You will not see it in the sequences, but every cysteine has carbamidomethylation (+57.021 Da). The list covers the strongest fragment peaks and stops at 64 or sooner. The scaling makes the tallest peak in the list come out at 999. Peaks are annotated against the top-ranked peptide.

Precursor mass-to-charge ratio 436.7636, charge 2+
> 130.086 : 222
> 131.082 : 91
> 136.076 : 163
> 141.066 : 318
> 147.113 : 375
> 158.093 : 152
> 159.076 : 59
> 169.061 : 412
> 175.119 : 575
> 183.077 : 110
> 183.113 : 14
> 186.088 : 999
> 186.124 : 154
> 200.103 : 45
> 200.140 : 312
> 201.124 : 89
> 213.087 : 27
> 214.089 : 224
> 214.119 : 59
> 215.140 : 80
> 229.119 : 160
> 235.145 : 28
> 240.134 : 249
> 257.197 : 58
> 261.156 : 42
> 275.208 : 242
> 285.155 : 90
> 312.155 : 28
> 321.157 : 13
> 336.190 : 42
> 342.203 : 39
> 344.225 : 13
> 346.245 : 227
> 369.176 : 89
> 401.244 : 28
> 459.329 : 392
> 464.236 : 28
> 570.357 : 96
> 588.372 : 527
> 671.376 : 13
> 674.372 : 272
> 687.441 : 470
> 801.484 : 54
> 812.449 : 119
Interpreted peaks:
| m/z | ion |
|---|---|
| 147.113 | y1 |
| 275.208 | y2 |
| 346.245 | y3 |
| 459.329 | y4 |
| 588.372 | y5 |
| 687.441 | y6 |
| 344.225 | y6++ |
| 186.088 | b2 |
| 285.155 | b3 |
| 130.086 | y1-NH3 |
| 257.197 | y2-H2O |
| 570.357 | y5-H2O |
| 169.061 | b2-NH3 |
| 158.093 | a2 |
| 200.140 | int(AK) |
| 201.124 | int(VE-CO) |
| 229.119 | int(VE) |
| 342.203 | int(VEL) |
Assignment: NAVELAKK, 85%; else ANVELAKK, 15%
Matched intensity: 63% | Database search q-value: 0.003 | Organism: Homo sapiens | Order taken from the database: N1-A2

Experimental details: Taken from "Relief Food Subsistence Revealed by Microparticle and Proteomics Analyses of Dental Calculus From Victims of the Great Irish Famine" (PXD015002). Sample from Homo sapiens. Experimental condition: material: dental calculus (archaeological). Protease used: trypsin. For these measurements the instrument was Q Exactive.